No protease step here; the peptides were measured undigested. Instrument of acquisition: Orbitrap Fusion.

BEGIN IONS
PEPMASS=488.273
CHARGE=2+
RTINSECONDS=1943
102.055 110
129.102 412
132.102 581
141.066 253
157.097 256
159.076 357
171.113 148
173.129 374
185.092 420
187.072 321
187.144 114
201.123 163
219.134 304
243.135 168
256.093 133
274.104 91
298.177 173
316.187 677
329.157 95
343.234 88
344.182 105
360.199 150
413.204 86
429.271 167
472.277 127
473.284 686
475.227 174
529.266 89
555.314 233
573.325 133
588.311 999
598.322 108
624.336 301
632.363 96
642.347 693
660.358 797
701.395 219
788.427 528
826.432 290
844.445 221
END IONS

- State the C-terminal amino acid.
  Leucine or isoleucine [L/I].

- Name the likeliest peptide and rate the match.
  KTIETSPSL (very strong)

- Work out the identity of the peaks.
  102.055 (immonium E) | 132.102 (y1) | 201.123 (y2-H2O) | 219.134 (y2) | 298.177 (y3-H2O) | 316.187 (y3) | 343.234 (b3) | 344.182 (int(TIE)) | 472.277 (b4) | 555.314 (b5-H2O) | 573.325 (b5) | 632.363 (a6) | 642.347 (b6-H2O) | 660.358 (b6) | 826.432 (b8-H2O) | 844.445 (b8)
Probably mixed in: GESLDGRQI, charge 2, m/z 487.75; its peaks: 187.072 (b2) | 274.104 (b3) | 473.284 (y4) | 588.311 (y5) | 701.395 (y6) | 788.427 (y7)